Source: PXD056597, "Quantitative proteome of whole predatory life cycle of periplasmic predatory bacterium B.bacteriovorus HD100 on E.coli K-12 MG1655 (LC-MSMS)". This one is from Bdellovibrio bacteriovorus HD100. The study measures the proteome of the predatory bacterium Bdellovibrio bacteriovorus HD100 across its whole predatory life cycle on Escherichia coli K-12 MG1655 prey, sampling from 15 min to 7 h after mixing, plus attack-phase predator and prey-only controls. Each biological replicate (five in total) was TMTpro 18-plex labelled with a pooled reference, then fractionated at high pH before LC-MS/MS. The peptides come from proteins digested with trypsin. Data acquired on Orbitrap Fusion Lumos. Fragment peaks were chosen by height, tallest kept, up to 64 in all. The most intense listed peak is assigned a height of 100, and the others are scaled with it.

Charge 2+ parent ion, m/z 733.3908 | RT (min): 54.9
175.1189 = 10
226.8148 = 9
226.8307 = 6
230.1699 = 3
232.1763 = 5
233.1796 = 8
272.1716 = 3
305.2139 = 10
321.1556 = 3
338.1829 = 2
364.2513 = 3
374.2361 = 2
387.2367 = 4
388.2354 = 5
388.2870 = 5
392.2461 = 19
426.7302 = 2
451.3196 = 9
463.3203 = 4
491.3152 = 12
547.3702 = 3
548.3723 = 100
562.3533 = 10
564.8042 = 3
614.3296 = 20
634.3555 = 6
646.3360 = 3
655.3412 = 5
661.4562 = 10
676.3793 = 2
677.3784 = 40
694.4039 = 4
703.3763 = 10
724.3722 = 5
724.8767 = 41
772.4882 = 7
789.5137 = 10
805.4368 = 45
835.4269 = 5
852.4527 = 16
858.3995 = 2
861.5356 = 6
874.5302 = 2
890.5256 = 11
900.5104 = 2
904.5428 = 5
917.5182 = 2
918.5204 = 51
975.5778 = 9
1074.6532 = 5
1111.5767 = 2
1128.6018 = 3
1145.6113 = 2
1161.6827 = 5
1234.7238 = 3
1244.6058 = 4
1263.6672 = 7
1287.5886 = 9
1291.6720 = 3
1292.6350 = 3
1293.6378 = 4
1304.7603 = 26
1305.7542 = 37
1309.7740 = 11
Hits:
1. (+304.21)-FREDLYYR | 95%
Modified residues: a TMTpro tag on the N-terminus
Calculated mass: 1464.7686 Da
Share of listed intensity explained: 20%
Backbone bonds with an ion: 4 of 7
Interpreted peaks: 724.8767 [prec-NH3++], 614.3296 [y4], 852.4527 [b4], 175.1189 [y1], 305.2139 [whole tag], 1263.6672 [a7], 835.4269 [b4-NH3], 1291.6720 [b7], 321.1556 [y2-NH3], 564.8042 [b6++], 1128.6018 [b6], 646.3360 [b7++], 858.3995 [y6], 426.7302 [b4++], 338.1829 [y2], 1111.5767 [b6-NH3]
Probable second peptide in the scan: (+304.21)-SVADQLPK(+304.21) [z=2] - 451.3196 [y1], 491.3152 [b2], 548.3723 [y2], 562.3533 [b3], 661.4562 [y3], 677.3784 [b4], 789.5137 [y4], 805.4368 [b5], 904.5428 [y5], 918.5204 [b6], 975.5778 [y6], 1074.6532 [y7]